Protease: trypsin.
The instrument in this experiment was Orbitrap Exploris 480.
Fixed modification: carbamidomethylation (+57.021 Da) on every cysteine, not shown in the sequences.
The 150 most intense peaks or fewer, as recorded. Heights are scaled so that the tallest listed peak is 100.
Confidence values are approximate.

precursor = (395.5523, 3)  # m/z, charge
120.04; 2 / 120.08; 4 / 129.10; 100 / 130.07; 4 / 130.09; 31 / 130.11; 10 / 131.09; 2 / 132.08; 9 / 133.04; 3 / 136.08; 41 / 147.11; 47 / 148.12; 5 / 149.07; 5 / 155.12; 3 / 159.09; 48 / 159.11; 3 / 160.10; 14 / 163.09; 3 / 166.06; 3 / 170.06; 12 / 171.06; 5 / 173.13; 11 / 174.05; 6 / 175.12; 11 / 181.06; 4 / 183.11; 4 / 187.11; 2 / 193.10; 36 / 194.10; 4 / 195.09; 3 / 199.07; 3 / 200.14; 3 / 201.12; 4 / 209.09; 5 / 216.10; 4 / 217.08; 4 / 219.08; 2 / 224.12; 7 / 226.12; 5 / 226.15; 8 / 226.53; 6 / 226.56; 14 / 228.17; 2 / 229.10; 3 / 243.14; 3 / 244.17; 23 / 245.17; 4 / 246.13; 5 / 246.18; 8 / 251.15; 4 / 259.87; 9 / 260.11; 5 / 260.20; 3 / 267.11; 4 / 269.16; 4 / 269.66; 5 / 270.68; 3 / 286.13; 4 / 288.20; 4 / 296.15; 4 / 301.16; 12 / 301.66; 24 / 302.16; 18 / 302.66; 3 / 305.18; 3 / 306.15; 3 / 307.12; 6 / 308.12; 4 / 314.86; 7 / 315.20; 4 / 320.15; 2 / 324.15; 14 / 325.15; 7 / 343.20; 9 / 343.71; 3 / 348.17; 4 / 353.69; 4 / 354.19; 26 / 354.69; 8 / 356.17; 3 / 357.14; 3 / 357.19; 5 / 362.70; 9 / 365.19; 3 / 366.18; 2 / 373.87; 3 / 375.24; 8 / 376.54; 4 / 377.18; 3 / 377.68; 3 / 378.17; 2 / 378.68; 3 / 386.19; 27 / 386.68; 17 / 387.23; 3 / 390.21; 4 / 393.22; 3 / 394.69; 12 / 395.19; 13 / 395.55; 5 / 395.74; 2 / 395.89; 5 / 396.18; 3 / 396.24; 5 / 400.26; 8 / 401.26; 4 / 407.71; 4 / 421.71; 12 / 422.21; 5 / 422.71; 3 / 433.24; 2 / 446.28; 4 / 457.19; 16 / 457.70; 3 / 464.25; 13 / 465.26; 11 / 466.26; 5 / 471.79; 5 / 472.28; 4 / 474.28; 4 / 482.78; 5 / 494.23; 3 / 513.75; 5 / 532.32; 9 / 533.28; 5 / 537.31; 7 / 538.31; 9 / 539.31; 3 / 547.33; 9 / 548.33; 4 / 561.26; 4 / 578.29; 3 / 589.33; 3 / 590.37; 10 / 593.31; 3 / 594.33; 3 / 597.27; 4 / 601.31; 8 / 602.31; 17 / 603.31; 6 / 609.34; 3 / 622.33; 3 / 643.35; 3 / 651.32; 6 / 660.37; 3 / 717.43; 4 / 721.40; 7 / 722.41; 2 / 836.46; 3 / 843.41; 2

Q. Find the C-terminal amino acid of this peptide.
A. Lysine, written K.

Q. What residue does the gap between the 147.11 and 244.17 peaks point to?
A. The gap comes to 97.06. The residue that fits is proline (P), residue mass 97.05.

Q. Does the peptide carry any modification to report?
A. No.

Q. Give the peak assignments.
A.
147.11 → y(1) +K
244.17 → y(2) +P
609.34 → y(5) +HEV
836.46 → y(7) +NI
482.78 → y(8)^2 +K
376.54 → y(9)^3 +Y
357.19 → b(6)^2
421.71 → b(7)^2 +E
129.10 → y(1)-18
130.09 → y(1)-17
226.15 → y(2)-18
193.10 → a(2)
395.55 → p^3
365.19 → internal NIH
366.18 → internal HEV
494.23 → internal NIHE
136.08 → immonium Y
130.11 → y(1)-18 isotope
131.09 → y(1)-17 isotope
148.12 → y(1) isotope
194.10 → a(2) isotope
245.17 → y(2) isotope
395.89 → p^3 isotope
422.21 → b(7)^2 isotope
422.71 → b(7)^2 2nd isotope

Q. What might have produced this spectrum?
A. GYKNIHEVPK
Reliability: firm